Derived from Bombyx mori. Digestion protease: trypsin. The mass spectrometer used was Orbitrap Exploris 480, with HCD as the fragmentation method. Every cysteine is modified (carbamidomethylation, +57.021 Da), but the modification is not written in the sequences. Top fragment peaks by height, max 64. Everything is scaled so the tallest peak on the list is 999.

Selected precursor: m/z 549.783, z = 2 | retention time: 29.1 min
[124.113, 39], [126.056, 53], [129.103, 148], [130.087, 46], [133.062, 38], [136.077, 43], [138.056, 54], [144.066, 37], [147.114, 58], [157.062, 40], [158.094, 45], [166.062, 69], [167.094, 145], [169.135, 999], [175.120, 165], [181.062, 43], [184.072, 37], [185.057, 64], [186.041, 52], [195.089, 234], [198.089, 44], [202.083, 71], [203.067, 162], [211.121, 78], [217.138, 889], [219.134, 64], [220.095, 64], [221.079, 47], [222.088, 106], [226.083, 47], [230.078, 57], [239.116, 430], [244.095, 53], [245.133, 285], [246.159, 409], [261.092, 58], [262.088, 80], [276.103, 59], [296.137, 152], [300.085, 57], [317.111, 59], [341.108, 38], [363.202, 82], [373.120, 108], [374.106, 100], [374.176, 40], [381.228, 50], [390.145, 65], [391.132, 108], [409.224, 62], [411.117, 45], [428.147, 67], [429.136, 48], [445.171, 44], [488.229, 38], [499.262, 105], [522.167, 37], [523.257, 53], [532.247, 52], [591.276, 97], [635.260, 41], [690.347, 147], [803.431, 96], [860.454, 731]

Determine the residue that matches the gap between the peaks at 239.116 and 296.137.
Observed 57.021, residue mass 57.021, matched to glycine (G).

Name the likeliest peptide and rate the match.
THGLVTEDAR
Chance of being right: 0.99
Competing matches: none close

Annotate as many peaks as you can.
y(1)-17 at 158.094, y(1) at 175.120, a(2) at 211.121, b(2) at 239.116, y(2) at 246.159, b(3) at 296.137, a(4) at 381.228, b(4) at 409.224, y(9)(2+) at 499.262, y(5) at 591.276, y(6) at 690.347, y(7) at 803.431, y(8) at 860.454

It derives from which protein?
Arf-GAP domain-containing protein (101746692, A0A8R1WJT7), residues 95 to 104.

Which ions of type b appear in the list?
b2, b3 and b4.

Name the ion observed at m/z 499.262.
The peak at m/z 499.262 comes from y(9)(2+), that is, the last 9 residues (HGLVTEDAR), charge 2+.